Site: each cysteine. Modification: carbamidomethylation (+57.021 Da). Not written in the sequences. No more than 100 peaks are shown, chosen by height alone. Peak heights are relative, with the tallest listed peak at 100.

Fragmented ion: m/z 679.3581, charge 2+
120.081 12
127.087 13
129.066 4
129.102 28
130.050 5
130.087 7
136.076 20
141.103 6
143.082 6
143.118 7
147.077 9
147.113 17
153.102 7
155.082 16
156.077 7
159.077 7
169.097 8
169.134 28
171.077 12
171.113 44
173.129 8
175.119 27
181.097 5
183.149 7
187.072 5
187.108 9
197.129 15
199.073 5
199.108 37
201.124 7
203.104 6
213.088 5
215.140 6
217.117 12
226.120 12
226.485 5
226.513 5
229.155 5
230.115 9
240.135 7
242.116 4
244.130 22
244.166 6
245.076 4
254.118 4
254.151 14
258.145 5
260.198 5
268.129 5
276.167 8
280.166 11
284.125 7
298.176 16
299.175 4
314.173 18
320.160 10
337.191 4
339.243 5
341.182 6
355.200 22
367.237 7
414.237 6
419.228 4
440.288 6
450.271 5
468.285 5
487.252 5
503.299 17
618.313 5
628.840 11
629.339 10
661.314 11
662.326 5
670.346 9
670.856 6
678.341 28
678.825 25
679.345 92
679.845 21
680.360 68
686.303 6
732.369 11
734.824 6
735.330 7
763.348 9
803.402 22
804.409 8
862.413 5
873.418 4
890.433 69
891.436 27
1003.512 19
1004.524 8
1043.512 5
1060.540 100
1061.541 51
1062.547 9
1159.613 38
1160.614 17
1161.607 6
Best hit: TPVGLSANDNITR
Estimated confidence: 0.99
Modifications: none
Monoisotopic mass: 1356.6997 Da
Bonds covered: 11 of 12
Protein: ATP citrate synthase (acl1, A0ABP0CDR1)
Neutral mass: 1356.702 Da
Peak labels: y1 175.12, y2 276.17, y4 503.30, y5 618.31, y6 732.37, y7 803.40, y8 890.43, y9 1003.51, y10 1060.54, y11 1159.61, y12++ 628.84, b2 199.11, b3 298.18, b4 355.20, b5 468.29, y8-NH3 873.42, y10-NH3 1043.51, b2-H2O 181.10, b3-H2O 280.17, b4-H2O 337.19, b5-H2O 450.27, a2 171.11, a5 440.29, precursor-H2O++ 670.35, precursor-NH3++ 670.86, internal SA 159.08, internal PV-CO 169.13, internal LS-CO 173.13, internal PV 197.13, internal LS 201.12, internal IT 215.14, internal GLS-H2O 240.14, internal PVG 254.15, internal GLS 258.15, internal PVGL 367.24, y12++ M+1 629.34, y7 M+1 804.41, y8 M+1 891.44, y9 M+1 1004.52, y10 M+1 1061.54, y10 M+2 1062.55, y11 M+1 1160.61, y11 M+2 1161.61

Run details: Organism of origin: Sporothrix sp. The proteins underwent trypsin digestion. The mass spectrometer used was Orbitrap Exploris 480, with HCD as the fragmentation method.